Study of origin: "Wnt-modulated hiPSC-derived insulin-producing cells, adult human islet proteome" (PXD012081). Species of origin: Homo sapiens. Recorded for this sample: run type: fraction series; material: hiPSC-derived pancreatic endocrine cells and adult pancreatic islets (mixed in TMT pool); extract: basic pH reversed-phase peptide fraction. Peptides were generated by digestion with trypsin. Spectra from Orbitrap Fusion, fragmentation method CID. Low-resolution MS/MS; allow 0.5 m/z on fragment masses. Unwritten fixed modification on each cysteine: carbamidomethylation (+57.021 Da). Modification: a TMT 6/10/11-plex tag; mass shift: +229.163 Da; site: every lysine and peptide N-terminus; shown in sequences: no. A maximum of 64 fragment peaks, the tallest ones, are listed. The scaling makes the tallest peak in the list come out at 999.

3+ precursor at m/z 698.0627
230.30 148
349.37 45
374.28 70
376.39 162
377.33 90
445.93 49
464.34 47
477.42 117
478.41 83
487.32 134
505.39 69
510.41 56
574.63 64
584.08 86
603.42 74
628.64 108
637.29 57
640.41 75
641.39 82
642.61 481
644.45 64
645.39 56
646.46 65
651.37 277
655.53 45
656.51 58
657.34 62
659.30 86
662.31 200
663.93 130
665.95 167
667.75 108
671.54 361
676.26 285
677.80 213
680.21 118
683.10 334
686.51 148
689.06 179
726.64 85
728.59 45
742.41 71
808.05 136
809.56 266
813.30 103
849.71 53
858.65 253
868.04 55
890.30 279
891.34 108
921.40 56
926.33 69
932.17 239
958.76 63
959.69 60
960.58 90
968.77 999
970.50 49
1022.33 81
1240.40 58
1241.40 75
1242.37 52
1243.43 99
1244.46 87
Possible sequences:
* FTYTALKDGCTK (0.99)
Modified residues: only the fixed ones; Elemental formula: C86[13C]12H157N18[15N]3O26S; Share of listed intensity explained: 26%; Bond coverage: 10 of 11; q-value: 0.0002; Protein match: Collagen alpha-1(II) chain (COL2A1, P02458); Protein positions: 1429-1440; Protein's organism: Homo sapiens; Observed mass: 2091.166 Da; Residues whose order the peaks leave open: D8-G9
What each peak is:
349.37 a(1)
376.39 y(1)
477.42 y(2)
584.08 y(6)²⁺
637.29 y(3)
640.41 y(7)²⁺
641.39 b(3)
642.61 b(7)²⁺
676.26 y(8)²⁺
726.64 y(9)²⁺
728.59 b(9)²⁺
742.41 b(4)
808.05 y(10)²⁺
809.56 y(5)
858.65 y(11)²⁺